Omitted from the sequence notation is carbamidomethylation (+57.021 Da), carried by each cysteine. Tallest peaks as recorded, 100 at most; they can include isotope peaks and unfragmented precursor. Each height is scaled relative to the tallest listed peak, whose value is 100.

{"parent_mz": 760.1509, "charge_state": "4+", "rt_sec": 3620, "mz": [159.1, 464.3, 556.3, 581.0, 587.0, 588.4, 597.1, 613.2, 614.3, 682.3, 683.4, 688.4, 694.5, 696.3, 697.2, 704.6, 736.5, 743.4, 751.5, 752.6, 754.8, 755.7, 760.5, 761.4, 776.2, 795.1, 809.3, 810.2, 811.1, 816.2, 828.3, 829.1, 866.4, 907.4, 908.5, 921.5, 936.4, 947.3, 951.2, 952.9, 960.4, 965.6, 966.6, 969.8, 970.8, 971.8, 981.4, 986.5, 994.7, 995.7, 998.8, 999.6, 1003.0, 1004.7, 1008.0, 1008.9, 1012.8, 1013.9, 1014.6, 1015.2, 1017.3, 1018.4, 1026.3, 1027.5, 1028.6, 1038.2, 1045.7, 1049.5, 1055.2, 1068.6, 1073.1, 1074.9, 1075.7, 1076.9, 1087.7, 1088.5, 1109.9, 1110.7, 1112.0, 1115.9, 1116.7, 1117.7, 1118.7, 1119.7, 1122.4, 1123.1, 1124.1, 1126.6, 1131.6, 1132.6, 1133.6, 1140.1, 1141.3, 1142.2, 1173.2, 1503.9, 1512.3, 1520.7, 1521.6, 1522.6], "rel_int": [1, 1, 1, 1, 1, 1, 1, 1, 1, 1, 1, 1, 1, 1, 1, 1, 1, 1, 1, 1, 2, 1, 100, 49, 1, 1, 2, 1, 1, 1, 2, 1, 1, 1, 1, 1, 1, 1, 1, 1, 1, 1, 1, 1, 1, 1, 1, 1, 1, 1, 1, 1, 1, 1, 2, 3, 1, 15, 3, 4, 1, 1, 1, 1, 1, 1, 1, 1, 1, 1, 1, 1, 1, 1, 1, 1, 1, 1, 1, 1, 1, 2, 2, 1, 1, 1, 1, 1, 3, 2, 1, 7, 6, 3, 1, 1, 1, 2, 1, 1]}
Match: LHVPMVDRTPEDDPPPFIVAVVGPPGTGK, confident
Chemical formula: C138H217N35O40S
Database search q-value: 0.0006
From protein: Ribosome biogenesis protein BMS1 (BMS1, Q08965)
Location: 54-82
Organism: Saccharomyces cerevisiae
Neutral mass: 3036.574 Da
Residues whose order the peaks leave open: L1-D7, R8-V21, V22-G23, P24-K29
Fragment assignments:
ion	m/z
y6	556.3
z8	696.3
c7	809.3
b23^3+	828.3
z22^2+	1115.9

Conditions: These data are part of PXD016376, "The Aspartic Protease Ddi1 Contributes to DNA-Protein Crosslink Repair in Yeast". Source species: Saccharomyces cerevisiae. Recorded for this sample: material: chromatin fraction. The protease used was trypsin. The instrument was Orbitrap Fusion, and the fragmentation method was EThcD. MS2 resolution: low (0.5 m/z tolerance).